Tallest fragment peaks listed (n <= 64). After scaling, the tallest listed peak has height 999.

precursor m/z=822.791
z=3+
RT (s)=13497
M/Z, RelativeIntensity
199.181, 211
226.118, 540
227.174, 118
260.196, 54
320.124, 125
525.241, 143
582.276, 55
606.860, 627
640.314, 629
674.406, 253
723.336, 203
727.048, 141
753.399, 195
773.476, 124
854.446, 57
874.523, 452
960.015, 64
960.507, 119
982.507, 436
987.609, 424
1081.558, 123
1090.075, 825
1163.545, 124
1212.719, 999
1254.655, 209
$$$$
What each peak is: 260.196 y2+ +LK | 674.406 y6+ | 773.476 y7+ +V | 874.523 y8+ +T | 987.609 y9+ +L | 1212.719 y11+ +PQ | 606.860 y11++ | 227.174 b2+ +LL | 1254.655 b13+ | 199.181 a2+ | 226.118 internal-PQ | 525.241 internal-PNAGNA
Candidate peptides:
- LLGFTPTPNAGNAPQLTVTLAELK, 0.90
Formula: C112H184N28O34; Monoisotopic mass: 2465.3530 Da; Protein's organism: Pseudomonas putida; Observed mass: 2465.351 Da

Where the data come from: Taxon: Pseudomonas putida KT2440. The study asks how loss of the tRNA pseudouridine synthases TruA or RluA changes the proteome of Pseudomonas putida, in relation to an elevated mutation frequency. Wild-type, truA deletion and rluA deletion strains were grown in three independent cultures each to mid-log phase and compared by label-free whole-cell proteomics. Recorded for this sample: strain: PaW85 (KT2440 isogenic); material: whole cells; genotype: rluA deletion; medium: M9 glucose + casamino acids; time: mid-log phase. The digest was prepared with trypsin. Tandem mass spectra were obtained on LTQ Orbitrap XL.